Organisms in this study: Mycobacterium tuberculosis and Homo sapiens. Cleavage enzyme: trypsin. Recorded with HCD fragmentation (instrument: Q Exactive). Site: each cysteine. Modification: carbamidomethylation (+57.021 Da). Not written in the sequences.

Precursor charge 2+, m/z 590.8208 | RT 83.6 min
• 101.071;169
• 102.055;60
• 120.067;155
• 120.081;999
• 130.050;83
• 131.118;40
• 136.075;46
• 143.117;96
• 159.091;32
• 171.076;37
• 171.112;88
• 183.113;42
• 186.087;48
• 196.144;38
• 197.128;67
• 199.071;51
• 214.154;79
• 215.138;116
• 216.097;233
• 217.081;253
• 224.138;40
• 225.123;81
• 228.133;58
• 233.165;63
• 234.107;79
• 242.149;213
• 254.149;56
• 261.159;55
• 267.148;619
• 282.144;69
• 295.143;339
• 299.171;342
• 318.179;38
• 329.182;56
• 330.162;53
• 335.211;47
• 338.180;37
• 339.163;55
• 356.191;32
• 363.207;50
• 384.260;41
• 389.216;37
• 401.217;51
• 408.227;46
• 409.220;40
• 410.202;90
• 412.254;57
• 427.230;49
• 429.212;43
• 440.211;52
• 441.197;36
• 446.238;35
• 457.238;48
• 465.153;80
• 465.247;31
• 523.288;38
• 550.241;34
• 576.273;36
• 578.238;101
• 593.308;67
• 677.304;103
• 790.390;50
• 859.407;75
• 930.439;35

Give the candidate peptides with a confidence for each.
1. FFLQGIQLNT [0.99]

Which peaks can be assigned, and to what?
y1: 120.067
y2: 234.107
b2: 295.143
b3: 408.227
b5: 593.308
y1-18: 102.055
y2-18: 216.097
y2-17: 217.081
y3-18: 329.182
y3-17: 330.162
y4-18: 457.238
a2: 267.148
internal GI-28: 143.117
internal GI: 171.112
internal QG: 186.087
internal LQ-28: 214.154
internal LN: 228.133
internal FL-28: 233.165
internal LQ: 242.149
internal FL: 261.159
internal LQG: 299.171
internal QLN: 356.191
internal FLQ: 389.216
internal LQGI: 412.254
internal QGIQ: 427.230
internal FLQG: 446.238
immonium Q: 101.071
immonium F: 120.081